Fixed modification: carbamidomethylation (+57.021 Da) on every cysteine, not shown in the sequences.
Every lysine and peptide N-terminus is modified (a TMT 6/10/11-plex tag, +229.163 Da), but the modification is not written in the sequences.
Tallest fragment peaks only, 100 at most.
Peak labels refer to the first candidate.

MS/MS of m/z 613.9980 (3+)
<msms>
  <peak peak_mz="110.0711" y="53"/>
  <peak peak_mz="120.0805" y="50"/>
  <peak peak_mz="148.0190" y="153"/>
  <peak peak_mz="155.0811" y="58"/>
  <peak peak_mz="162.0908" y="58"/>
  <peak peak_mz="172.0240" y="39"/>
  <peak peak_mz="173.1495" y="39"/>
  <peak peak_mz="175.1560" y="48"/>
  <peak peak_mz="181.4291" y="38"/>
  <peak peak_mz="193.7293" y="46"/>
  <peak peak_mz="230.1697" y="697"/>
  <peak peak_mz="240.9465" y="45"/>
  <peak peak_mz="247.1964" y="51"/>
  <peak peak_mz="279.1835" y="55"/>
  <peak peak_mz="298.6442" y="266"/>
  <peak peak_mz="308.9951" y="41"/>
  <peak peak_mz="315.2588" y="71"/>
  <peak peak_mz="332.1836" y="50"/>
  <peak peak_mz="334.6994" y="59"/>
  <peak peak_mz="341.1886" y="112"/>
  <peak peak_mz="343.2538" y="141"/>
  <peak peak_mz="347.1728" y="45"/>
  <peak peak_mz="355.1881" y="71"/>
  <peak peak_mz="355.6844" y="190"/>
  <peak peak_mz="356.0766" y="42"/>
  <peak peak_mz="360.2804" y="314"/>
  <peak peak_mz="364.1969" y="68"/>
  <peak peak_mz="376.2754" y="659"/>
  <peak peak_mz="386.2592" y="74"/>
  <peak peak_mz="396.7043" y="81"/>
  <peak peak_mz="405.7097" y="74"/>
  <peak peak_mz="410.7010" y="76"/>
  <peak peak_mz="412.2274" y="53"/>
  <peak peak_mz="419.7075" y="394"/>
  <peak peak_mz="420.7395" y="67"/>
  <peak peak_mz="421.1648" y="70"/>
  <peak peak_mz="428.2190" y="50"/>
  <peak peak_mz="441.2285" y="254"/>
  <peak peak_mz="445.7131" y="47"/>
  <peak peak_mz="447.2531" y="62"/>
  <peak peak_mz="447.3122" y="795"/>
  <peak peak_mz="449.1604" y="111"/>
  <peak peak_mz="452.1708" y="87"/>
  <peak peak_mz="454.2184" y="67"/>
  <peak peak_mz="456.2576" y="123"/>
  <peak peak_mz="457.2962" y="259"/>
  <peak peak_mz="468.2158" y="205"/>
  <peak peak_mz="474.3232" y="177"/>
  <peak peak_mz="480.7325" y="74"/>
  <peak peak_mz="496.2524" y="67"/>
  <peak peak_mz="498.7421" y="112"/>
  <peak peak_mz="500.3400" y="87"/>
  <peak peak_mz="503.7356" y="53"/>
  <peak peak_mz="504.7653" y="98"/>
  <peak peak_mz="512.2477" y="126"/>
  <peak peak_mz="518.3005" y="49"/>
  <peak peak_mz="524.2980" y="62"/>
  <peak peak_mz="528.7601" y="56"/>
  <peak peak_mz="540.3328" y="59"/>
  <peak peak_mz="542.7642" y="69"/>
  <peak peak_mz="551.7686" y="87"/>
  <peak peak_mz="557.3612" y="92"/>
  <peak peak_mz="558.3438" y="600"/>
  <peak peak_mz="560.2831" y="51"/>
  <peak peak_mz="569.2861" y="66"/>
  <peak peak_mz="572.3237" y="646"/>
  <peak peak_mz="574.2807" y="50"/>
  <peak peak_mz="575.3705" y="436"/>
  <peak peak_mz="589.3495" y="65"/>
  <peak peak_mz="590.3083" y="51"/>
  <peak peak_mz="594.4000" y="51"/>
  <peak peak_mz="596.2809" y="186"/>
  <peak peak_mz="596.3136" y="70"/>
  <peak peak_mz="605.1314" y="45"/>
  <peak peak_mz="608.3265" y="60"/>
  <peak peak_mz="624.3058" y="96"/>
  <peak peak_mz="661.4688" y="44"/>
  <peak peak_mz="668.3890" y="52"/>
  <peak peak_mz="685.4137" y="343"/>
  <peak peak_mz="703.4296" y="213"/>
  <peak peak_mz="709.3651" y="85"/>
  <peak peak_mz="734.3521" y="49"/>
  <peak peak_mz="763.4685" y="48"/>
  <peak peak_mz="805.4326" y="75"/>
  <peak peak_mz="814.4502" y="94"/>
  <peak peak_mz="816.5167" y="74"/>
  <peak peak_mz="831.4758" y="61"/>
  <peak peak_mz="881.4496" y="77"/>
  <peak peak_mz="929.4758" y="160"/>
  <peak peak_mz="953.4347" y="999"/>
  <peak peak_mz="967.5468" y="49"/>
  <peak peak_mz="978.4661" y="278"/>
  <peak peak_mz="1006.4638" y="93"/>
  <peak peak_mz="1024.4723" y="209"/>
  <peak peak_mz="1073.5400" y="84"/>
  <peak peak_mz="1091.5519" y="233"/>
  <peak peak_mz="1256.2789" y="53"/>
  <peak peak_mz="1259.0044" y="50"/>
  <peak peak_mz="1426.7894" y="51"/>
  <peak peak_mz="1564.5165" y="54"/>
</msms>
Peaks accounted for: no assignments
Candidates: not identified
Observed mass: 1838.972 Da

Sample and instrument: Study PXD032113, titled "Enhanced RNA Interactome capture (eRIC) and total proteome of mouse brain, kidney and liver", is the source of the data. The sample originates from Mus musculus. Conditions of this sample: strain: C57BL/6J; genotype: wild type. Peptides were produced with trypsin as the protease. What were the spectra measured on? Orbitrap Fusion Lumos.